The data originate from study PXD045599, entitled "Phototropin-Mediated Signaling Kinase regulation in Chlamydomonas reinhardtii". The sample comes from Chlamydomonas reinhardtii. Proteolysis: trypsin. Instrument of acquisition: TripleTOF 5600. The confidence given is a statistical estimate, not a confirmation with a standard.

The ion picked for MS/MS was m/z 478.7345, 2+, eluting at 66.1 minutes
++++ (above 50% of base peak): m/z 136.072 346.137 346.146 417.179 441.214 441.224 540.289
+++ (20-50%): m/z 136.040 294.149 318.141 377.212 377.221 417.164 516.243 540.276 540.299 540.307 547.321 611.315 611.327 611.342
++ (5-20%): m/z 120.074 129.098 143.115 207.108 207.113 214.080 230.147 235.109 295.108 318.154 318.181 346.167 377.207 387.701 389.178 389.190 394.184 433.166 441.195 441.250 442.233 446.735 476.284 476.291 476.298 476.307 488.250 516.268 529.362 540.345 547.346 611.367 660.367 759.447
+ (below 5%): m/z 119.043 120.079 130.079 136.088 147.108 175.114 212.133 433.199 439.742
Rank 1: (pyro)-QAYAVFM(ox)K (0.99)
Modifications: cyclisation to pyroglutamate on the N-terminus and oxidation on M7
Calculated monoisotopic mass: 955.4473 Da
Bond coverage: 5 of 7
Protein: Large ribosomal subunit protein uL4 C-terminal domain-containing protein (CHLRE_09g397697v5, A8J0I0)
Taxon: Chlamydomonas reinhardtii
Residues the ladder does not order: Q1-A2, M7-K8
Fragment matches:
| m/z | ion |
|---|---|
| 120.079 | imm F |
| 294.149 | y(2) |
| 318.141 | a(3) |
| 318.181 | internal-AVF |
| 346.137 | b(3) |
| 377.221 | y(3)-CH4SO |
| 387.701 | y(6)(2+) |
| 394.184 | internal-VFM(ox) |
| 417.179 | b(4) |
| 441.214 | y(3) |
| 446.735 | p-CH4SO(2+) |
| 476.291 | y(4)-CH4SO |
| 488.250 | a(5) |
| 516.243 | b(5) |
| 540.289 | y(4) |
| 611.327 | y(5) |